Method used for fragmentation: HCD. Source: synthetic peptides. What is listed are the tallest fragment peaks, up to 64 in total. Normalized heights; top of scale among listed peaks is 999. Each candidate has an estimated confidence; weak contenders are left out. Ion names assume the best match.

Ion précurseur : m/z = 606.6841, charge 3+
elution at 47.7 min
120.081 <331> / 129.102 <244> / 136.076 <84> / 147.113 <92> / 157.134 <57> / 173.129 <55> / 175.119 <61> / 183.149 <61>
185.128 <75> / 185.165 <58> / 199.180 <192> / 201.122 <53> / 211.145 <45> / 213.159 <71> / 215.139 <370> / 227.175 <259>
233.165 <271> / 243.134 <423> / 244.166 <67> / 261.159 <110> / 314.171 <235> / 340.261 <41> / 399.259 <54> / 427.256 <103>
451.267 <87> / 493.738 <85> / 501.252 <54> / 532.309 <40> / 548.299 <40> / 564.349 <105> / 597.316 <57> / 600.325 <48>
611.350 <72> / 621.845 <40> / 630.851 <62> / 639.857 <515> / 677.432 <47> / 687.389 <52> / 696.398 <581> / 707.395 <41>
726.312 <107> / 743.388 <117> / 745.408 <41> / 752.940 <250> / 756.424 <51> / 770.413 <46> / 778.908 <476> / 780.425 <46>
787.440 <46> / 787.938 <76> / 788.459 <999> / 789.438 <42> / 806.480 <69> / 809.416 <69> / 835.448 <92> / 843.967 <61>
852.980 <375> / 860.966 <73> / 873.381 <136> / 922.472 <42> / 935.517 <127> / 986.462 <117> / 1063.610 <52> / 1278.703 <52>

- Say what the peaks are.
  y1 +R = 175.119; y3 +YL = 451.267; y4 +L = 564.349; y5 +I = 677.432; y6 +E = 806.480; y7 +E = 935.517; y8 +K = 1063.610; y8++ = 532.309; y10++ +SA = 611.350; y11 +G = 1278.703; y11++ = 639.857; y12++ +L = 696.398; y13++ +L = 752.940; y14++ +A = 788.459; y15++ +E = 852.980; b2 +LE = 243.134; b3 +A = 314.171; b4 +L = 427.256; y11-H2O++ = 630.851; y12-H2O++ = 687.389; y15-H2O++ = 843.967; a2 = 215.139; a4 = 399.259; int(AL-CO) = 157.134; int(AL) = 185.128; int(LL-CO) = 199.180; int(LL) = 227.175; imm(Y) = 136.076

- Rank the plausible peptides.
  #1 LEALLGSAKEEILYLR	secure

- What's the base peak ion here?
  At m/z 788.459 the ion is y14++, which denotes the last 14 residues (ALLGSAKEEILYLR), charge 2+.